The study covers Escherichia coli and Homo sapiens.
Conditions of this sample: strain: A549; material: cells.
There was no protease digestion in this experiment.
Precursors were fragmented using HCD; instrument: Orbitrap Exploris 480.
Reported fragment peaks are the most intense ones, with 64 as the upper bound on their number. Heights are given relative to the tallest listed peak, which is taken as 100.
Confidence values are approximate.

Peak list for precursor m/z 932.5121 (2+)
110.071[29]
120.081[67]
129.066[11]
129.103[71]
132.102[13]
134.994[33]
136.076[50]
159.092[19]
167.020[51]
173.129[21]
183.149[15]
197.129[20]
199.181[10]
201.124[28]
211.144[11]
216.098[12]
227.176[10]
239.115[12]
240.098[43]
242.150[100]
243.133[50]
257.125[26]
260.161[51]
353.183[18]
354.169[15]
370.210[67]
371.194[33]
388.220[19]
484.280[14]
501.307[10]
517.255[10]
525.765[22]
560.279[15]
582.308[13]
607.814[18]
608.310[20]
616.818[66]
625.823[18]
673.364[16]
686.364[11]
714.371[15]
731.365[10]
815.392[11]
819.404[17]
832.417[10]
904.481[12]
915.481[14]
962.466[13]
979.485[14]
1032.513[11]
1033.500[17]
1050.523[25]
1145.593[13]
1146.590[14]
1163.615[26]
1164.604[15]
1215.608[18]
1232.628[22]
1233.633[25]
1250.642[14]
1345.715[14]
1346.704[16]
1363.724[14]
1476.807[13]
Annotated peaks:
  242.150 y2-H2O
  120.081 immonium F
  370.210 y3-H2O
  616.818 b13-H2O 2+
  260.161 y2
  243.133 y2-NH3
  371.194 y3-NH3
  201.124 internal-IS
  257.125 internal-QQ
  1163.615 b12
  1233.633 b13-H2O M+1
  1050.523 b11
  1232.628 b13-H2O
  525.765 b11 2+
  173.129 internal-IS-CO
  388.220 y3
  625.823 b13 2+
  1033.500 b11-NH3
  1346.704 b14-NH3
  673.364 b14-H2O 2+
  1363.724 b14
  1345.715 b14-H2O
  1250.642 b13
  484.280 y4-NH3
  979.485 b10
  1146.590 b12-NH3
  962.466 b10-NH3
  132.102 y1
  1145.593 b12-H2O
  1476.807 b15
  582.308 b12 2+
  216.098 b2
  1032.513 b11-H2O
  815.392 b9-NH3
  199.181 internal-IL-CO
  501.307 y4
  832.417 b9
  517.255 b11-NH3 2+
  731.365 b8
  227.176 internal-IL
Suggested sequence: QSGTGKTATFAISILQQI (0.50); else QSGTGKTATFAISILQQL (0.50)